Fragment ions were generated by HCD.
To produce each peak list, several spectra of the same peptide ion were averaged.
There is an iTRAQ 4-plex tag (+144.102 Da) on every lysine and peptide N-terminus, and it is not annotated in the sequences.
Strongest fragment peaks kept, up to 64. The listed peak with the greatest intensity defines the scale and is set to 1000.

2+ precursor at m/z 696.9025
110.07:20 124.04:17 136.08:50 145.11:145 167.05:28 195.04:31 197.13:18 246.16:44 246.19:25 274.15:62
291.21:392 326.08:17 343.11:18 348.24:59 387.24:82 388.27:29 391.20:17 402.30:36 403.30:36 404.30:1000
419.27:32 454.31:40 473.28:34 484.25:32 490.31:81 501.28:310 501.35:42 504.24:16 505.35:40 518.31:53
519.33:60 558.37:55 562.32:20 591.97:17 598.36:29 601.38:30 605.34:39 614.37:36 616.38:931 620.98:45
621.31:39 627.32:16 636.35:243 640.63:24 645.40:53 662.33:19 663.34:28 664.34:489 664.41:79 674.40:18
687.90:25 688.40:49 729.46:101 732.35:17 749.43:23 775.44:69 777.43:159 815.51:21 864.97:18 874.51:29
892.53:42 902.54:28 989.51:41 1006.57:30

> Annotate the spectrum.
m/z 291.21: y1
m/z 404.30: y2
m/z 519.33: y3
m/z 616.38: y4
m/z 729.46: y5
m/z 892.53: y6
m/z 1006.57: y7
m/z 274.15: b1
m/z 387.24: b2
m/z 501.28: b3
m/z 664.34: b4
m/z 777.43: b5
m/z 989.51: b7
m/z 598.36: y4-H2O
m/z 484.25: b3-NH3
m/z 246.16: a1
m/z 473.28: a3
m/z 636.35: a4
m/z 749.43: a5
m/z 687.90: parent-H2O++
m/z 391.20: int(INY)
m/z 136.08: imm Y
m/z 145.11: intact tag

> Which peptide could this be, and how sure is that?
EINYIPDIK
Estimated probability: 0.99